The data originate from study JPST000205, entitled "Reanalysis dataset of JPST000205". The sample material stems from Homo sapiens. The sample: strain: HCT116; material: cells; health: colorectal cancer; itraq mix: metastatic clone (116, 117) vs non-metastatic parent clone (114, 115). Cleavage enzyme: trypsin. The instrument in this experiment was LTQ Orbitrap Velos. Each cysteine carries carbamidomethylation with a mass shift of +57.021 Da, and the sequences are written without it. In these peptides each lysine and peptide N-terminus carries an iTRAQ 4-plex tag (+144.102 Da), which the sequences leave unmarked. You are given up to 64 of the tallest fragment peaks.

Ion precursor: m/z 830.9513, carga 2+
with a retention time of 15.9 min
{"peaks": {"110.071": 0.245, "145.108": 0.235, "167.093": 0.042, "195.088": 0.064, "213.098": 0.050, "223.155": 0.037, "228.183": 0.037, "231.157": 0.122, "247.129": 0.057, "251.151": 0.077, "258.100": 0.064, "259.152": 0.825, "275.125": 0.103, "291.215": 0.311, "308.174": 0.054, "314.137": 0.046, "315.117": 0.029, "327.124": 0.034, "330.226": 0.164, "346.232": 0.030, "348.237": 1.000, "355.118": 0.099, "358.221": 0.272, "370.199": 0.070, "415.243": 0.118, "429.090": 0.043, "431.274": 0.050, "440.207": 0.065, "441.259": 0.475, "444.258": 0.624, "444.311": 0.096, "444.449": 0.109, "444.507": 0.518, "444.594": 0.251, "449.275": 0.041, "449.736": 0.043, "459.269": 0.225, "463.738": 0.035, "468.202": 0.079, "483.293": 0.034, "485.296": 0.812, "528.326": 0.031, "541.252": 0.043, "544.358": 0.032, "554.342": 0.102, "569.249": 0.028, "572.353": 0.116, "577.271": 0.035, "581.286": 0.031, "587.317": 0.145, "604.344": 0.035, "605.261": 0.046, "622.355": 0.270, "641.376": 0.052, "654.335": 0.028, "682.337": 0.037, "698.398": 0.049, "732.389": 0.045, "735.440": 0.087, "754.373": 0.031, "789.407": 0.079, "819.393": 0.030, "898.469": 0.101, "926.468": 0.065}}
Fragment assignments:
  291.215 y1
  348.237 y2
  485.296 y3
  622.355 y4
  735.440 y5
  259.152 b1
  358.221 b2
  459.269 b3
  572.353 b4
  732.389 b5
  789.407 b6
  926.468 b7
  463.738 b7++
  604.344 y4-H2O
  441.259 b3-H2O
  554.342 b4-H2O
  231.157 a1
  330.226 a2
  431.274 a3
  544.358 a4
  898.469 a7
  167.093 int. GH-CO
  195.088 int. GH
  223.155 int. HL-CO
  247.129 int. HH-CO
  251.151 int. HL
  275.125 int. HH
  308.174 int. GHL
  355.118 int. CGH
  468.202 int. LCGH
  110.071 imm. H
  145.108 tag ion
Call: NVTLCGHLHHGK
Chance of being right: 99%
Next best: none
Error: +0.6 ppm
Bonds covered: 11 of 11
From protein: 116 kDa U5 small nuclear ribonucleoprotein component (EFTUD2, Q15029)
Taxon: Homo sapiens
Order not fixed by the main ion series: none